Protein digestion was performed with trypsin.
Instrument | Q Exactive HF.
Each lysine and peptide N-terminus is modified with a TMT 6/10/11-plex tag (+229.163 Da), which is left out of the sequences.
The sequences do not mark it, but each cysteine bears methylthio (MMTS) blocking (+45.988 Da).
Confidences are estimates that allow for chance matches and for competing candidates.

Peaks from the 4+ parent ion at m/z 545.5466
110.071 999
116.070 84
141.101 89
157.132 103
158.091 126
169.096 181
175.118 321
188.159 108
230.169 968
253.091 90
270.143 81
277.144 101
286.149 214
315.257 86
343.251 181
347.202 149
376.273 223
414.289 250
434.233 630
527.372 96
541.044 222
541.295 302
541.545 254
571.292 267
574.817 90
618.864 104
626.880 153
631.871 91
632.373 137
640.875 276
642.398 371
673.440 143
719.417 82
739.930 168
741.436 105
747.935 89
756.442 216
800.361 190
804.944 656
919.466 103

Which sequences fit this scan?
LALDNVRPATVGGDHSTAR [almost certain]

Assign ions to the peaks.
110.071 [Imm-H], 141.101 [internal-PA-CO], 158.091 [y1-NH3], 169.096 [internal-PA], 175.118 [y1], 230.169 [tag ion], 253.091 [internal-DH], 270.143 [internal-PAT], 277.144 [y5-H2O²⁺], 286.149 [y5²⁺], 315.257 [a1], 343.251 [b1], 347.202 [y3], 414.289 [b2], 434.233 [y4], 527.372 [b3], 541.044 [precursor-H2O⁴⁺], 541.295 [precursor-NH3⁴⁺], 541.545 [precursor-NH3⁴⁺ M+1], 571.292 [y5], 631.871 [b10-H2O²⁺], 632.373 [b10-H2O²⁺ M+1], 640.875 [b10²⁺], 642.398 [b4], 756.442 [b5], 800.361 [y8], 804.944 [b14²⁺]

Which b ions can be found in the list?
b1, b2, b3, b4, b5, b10 and b14.

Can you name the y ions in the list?
y1, y3, y4, y5 and y8.